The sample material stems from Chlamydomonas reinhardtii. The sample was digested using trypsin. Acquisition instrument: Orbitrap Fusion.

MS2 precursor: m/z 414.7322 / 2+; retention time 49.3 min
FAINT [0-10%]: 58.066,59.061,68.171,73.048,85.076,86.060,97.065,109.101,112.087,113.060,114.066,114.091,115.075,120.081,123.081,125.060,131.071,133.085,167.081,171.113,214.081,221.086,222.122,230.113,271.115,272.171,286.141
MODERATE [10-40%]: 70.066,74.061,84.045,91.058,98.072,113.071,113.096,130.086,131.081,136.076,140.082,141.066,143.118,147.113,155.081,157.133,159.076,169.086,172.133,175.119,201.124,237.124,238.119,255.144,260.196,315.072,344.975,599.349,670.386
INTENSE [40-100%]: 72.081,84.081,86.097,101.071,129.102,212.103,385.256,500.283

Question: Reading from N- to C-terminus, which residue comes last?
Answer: Arginine [R].

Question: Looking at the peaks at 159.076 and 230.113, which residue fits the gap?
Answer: Peak-to-peak difference 71.037; matches alanine (A), residue mass 71.037.

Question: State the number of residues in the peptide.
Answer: A total of 8 residues.

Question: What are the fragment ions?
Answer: 175.119 y1+, 272.171 y2+, 385.256 y3+, 500.283 y4+, 599.349 y5+, 670.386 y6+, 159.076 b2+, 230.113 b3+, 255.144 y2-NH3+, 141.066 b2-H2O+, 212.103 b3-H2O+, 131.081 a2+, 286.141 internal AVD, 70.066 imm(P), 72.081 imm(V), 74.061 imm(T), 86.097 imm(L/I), 112.087 imm(R-NH3)

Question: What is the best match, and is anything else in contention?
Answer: GTAVDLPR
Assignment confidence: 99%
Other candidates: n/a

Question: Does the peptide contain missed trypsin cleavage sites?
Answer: Missed cleavages: none.

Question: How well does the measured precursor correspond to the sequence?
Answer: Against the calculated m/z of 414.7323, the error is -0.3 ppm.

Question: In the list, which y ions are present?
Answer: y1, y2, y3, y4, y5 and y6.

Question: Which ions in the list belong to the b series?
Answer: b2 and b3.